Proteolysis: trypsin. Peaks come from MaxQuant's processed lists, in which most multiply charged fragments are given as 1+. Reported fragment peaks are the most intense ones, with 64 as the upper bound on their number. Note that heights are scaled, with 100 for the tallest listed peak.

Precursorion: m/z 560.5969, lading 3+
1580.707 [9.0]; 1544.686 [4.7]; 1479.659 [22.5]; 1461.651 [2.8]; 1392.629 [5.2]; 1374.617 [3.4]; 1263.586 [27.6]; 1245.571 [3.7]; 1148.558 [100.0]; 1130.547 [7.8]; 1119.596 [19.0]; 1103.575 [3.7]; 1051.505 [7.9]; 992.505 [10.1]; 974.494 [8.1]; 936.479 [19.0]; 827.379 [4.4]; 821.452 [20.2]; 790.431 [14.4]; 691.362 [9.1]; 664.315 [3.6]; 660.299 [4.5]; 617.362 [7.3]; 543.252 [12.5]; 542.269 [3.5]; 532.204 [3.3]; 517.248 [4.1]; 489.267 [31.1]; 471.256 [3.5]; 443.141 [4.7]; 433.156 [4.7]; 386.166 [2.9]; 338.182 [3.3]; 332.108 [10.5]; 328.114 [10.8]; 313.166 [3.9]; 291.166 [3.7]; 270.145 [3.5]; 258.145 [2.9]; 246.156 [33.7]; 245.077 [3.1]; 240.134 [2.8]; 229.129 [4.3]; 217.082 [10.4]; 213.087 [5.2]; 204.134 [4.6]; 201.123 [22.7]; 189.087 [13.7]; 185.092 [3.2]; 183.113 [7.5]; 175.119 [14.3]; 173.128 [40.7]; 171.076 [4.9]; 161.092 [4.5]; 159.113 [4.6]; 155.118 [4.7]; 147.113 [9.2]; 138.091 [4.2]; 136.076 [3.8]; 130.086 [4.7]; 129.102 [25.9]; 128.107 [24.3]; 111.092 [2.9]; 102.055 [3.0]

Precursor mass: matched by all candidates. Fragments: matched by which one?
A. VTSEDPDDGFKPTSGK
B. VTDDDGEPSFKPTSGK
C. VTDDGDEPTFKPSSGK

The answer is VTSEDPDDGFKPTSGK, option A. Matched b and y ions per candidate: 14 for A, 8 for B and 6 for C.

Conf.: secure, 99%
What each peak is:
147.11  y1
204.13  y2
291.17  y3
489.27  y5
617.36  y6
821.45  y8
936.48  y9
1051.51  y10
1148.56  y11
1263.59  y12
1392.63  y13
1479.66  y14
1580.71  y15
201.12  b2
129.10  y1-H2O
130.09  y1-NH3
471.26  y5-H2O
517.25  y10-H2O++
1130.55  y11-H2O
1245.57  y12-H2O
1374.62  y13-H2O
1461.65  y14-H2O
183.11  b2-H2O
270.15  b3-H2O
173.13  a2
161.09  int TS-CO
171.08  int TS-H2O
185.09  int DP-CO
189.09  int TS
213.09  int DP
217.08  int SE
245.08  int ED
328.11  int DPD
332.11  int SED
433.16  int TSED
443.14  int DPDD
532.20  int PDDGF
660.30  int PDDGFK
102.06  imm E